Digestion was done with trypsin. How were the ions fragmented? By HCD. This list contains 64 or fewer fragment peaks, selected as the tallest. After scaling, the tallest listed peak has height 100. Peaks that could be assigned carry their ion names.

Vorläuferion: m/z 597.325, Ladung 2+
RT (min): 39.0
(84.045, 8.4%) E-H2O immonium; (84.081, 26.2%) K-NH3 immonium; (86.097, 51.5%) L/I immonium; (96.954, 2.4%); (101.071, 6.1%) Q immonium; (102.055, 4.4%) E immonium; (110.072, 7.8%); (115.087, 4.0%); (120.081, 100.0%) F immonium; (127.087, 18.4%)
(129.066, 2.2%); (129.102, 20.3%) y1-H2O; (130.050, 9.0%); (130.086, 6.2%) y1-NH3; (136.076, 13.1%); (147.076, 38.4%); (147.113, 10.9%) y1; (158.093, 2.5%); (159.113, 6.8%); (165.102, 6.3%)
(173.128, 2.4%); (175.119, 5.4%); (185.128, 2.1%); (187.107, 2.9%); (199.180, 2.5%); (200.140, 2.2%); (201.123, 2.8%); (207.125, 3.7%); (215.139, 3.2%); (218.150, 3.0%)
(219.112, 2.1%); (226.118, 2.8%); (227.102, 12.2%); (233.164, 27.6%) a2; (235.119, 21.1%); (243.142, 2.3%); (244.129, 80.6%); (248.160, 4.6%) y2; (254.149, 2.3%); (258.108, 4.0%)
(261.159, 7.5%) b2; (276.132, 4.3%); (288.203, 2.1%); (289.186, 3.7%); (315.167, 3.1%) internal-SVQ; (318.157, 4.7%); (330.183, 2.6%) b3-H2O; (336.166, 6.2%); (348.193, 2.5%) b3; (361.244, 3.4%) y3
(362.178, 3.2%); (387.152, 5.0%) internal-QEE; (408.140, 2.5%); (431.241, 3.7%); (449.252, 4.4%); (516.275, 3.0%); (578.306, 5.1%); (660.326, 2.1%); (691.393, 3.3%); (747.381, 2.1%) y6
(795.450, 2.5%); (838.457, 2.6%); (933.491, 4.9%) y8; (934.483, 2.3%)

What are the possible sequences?
  FLSVQEELTK 99%

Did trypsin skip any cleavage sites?
Zero.

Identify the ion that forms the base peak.
m/z 120.081 is labelled F immonium, which refers to the immonium ion of phenylalanine.